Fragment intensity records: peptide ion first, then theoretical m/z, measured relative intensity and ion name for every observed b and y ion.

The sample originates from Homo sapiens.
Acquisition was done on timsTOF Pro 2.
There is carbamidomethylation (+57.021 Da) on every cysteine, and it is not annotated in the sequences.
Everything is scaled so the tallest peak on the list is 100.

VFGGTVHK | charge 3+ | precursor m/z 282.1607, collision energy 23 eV
284.172|100 (y2+); 383.240|38 (y3+); 484.288|43 (y4+); 541.309|68 (y5+); 598.331|36 (y6+)

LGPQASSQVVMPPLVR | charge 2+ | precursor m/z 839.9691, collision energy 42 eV
274.187|70 (y2+); 396.224|33 (b4+); 467.261|54 (b5+); 484.324|39 (y4+); 581.377|100 (y5+)
641.325|24 (b7+); 712.417|38 (y6+); 769.384|33 (b8+); 811.486|57 (y7+); 868.452|49 (b9+)
910.554|28 (y8+); 967.521|19 (b10+); 1038.613|25 (y9+); 1098.561|22 (b11+); 1125.645|29 (y10+)
1212.677|11 (y11+); 1283.714|33 (y12+)

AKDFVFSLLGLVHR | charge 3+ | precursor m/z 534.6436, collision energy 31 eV
312.178|70 (y2+); 411.246|100 (y3+); 524.330|68 (y4+); 561.303|8 (b5+); 570.848|80 (y10++)
581.352|85 (y5+); 694.436|52 (y6+); 708.372|69 (b6+); 795.404|54 (b7+); 807.520|61 (y7+)
894.552|66 (y8+); 908.488|69 (b8+); 1041.620|27 (y9+)

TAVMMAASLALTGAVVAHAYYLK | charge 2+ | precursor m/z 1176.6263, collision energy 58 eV
272.160|93 (b3+); 403.201|65 (b4+); 423.260|66 (y3+); 534.241|53 (b5+); 586.324|41 (y4+)
605.279|34 (b6+); 657.361|27 (y5+); 676.316|48 (b7+); 763.348|27 (b8+); 794.420|39 (y6+)
865.457|60 (y7+); 876.432|32 (b9+); 947.469|100 (b10+); 964.525|37 (y8+); 1060.553|42 (b11+)
1063.594|41 (y9+); 1161.601|42 (b12+); 1191.652|31 (y11+); 1218.622|26 (b13+); 1292.700|28 (y12+)
1405.784|37 (y13+); 1476.821|40 (y14+)

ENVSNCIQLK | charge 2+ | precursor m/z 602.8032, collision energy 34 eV
343.161|42 (b3+); 388.255|48 (y3+); 501.340|15 (y4+); 661.370|32 (y5+); 704.267|36 (b6+)
775.413|48 (y6+); 862.445|100 (y7+); 961.514|23 (y8+)

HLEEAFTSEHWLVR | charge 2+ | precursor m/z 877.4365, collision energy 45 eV
251.150|100 (b2+); 380.193|47 (b3+); 387.271|60 (y3+); 509.235|60 (b4+); 573.351|51 (y4+)
580.273|40 (b5+); 710.410|62 (y5+); 727.341|100 (b6+); 828.389|74 (b7+); 839.452|44 (y6+)
926.484|52 (y7+); 1027.532|55 (y8+); 1044.463|82 (b9+); 1174.600|49 (y9+); 1181.522|73 (b10+)
1245.637|28 (y10+); 1374.680|16 (y11+); 1503.723|72 (y12+)

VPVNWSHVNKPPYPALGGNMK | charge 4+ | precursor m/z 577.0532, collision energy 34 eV
278.153|9 (y2+); 296.197|7 (b3+); 310.165|10 (y6++); 392.196|6 (y3+); 394.210|7 (y8++)
410.240|4 (b4+); 410.709|6 (b7++); 449.218|19 (y4+); 460.243|10 (b8++); 475.742|12 (y9++)
506.239|16 (y5+); 517.264|15 (b9++); 524.268|11 (y10++); 572.795|36 (y11++); 581.312|4 (b10++)
596.319|6 (b5+); 619.323|45 (y6+); 629.838|10 (b11++); 636.842|11 (y12++); 683.351|9 (b6+)
690.360|19 (y7+); 693.864|8 (y13++); 743.398|12 (y14++); 759.896|6 (b13++); 787.413|100 (y8+)
808.423|7 (b14++); 811.927|11 (y15++); 820.410|7 (b7+); 843.941|5 (b15++); 855.443|3 (y16++)
900.483|6 (b16++); 919.478|6 (b8+); 948.483|6 (y17++); 950.476|16 (y9+); 1005.504|3 (y18++)
1033.521|5 (b9+); 1047.529|19 (y10+); 1144.582|13 (y11+); 1272.677|3 (y12+); 1386.720|3 (y13+)

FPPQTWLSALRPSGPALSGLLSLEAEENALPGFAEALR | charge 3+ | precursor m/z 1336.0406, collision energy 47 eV
359.240|35 (y3+); 860.462|76 (y8+); 1022.042|9 (y19++); 1044.584|85 (y10+); 1141.604|60 (b10+)
1195.665|94 (b23++); 1297.705|45 (b11+); 1355.208|66 (y27++); 1416.712|49 (y13+); 1424.748|100 (b27++)
1489.801|59 (y29++); 1650.867|26 (b32++)

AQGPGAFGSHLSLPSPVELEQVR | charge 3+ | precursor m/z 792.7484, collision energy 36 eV
402.246|75 (y3+); 482.236|30 (b6+); 485.272|48 (y8++); 531.289|54 (y4+); 555.770|85 (b12++)
577.314|68 (y10++); 612.312|41 (b13++); 629.304|6 (b7+); 633.856|45 (y11++); 644.373|13 (y5+)
660.838|52 (b14++); 704.354|100 (b15++); 773.415|63 (y6+); 802.415|48 (b17++); 866.936|95 (b18++)
872.484|71 (y7+); 874.471|52 (y16++); 910.417|30 (b10+); 948.005|84 (y17++); 969.536|62 (y8+)
983.523|6 (y18++); 1012.034|60 (y19++); 1023.501|28 (b11+); 1056.568|35 (y9+); 1060.560|35 (y20++)
1089.071|81 (y21++); 1110.533|34 (b12+); 1153.621|50 (y10+); 1223.617|25 (b13+); 1353.737|37 (y12+)
1407.702|40 (b15+); 1466.821|17 (y13+)

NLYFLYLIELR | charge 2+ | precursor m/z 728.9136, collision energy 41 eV
228.134|30 (b2+); 288.203|70 (y2+); 391.198|24 (b3+); 417.246|58 (y3+); 530.330|18 (y4+)
538.266|42 (b4+); 643.414|47 (y5+); 651.350|15 (b5+); 806.477|100 (y6+); 814.413|24 (b6+)
919.561|90 (y7+); 1066.630|90 (y8+); 1229.693|58 (y9+)

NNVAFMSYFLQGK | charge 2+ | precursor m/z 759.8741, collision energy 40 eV
204.134|12 (y2+); 229.093|15 (b2+); 328.162|100 (b3+); 332.193|14 (y3+); 399.199|48 (b4+)
445.277|39 (y4+); 546.267|24 (b5+); 592.345|39 (y5+); 677.308|11 (b6+); 755.409|37 (y6+)
764.340|9 (b7+); 842.441|69 (y7+); 973.481|50 (y8+); 1074.471|5 (b9+); 1120.550|68 (y9+)
1191.587|78 (y10+); 1290.655|19 (y11+)

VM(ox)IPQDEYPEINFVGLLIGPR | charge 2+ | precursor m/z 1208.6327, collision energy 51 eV
555.361|94 (y5+); 725.467|73 (y7+); 829.376|67 (b7+); 992.439|92 (b8+); 1085.647|12 (y10+)
1198.731|25 (y11+); 1424.826|100 (y13+)

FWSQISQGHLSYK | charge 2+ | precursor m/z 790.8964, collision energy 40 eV
310.176|47 (y2+); 334.155|59 (b2+); 397.208|64 (y3+); 510.292|40 (y4+); 549.246|58 (b4+)
647.351|42 (y5+); 662.330|45 (b5+); 704.373|5 (y6+); 832.431|55 (y7+); 877.420|38 (b7+)
919.463|62 (y8+); 934.442|42 (b8+); 1032.547|43 (y9+); 1071.501|100 (b9+); 1160.606|64 (y10+)
1184.585|30 (b10+); 1247.638|23 (y11+); 1434.680|16 (b12+)